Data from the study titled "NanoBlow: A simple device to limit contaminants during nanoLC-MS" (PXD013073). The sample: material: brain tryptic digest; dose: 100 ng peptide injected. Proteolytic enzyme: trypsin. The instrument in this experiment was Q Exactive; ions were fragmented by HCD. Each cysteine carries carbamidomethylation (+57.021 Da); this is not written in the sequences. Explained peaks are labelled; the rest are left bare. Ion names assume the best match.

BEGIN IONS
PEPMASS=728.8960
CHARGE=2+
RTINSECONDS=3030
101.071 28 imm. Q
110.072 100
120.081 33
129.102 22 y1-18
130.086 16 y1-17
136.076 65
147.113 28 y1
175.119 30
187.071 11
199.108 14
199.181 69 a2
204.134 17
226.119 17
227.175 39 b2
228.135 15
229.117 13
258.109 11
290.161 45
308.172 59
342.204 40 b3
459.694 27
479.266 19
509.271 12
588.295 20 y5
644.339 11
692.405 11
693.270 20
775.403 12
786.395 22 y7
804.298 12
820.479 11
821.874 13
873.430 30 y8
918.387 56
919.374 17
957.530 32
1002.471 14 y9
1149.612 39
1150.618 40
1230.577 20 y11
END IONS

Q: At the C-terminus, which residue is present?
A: Lysine [K].

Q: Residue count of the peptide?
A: 13 residues in total.

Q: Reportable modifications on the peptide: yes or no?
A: No modification to report.

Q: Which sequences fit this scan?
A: LIDLESPTPESQK (probable)

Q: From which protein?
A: Signal-induced proliferation-associated 1-like protein 1 (Sipa1l1, Q8C0T5), residues 1523 to 1535.

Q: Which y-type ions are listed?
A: y1, y5, y7, y8, y9 and y11.

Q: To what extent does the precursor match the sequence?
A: The calculated m/z comes out at 728.8801, for an error of +21.8 ppm.

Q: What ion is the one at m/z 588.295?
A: The m/z 588.295 peak is y5, meaning the last 5 residues (PESQK), charge 1+.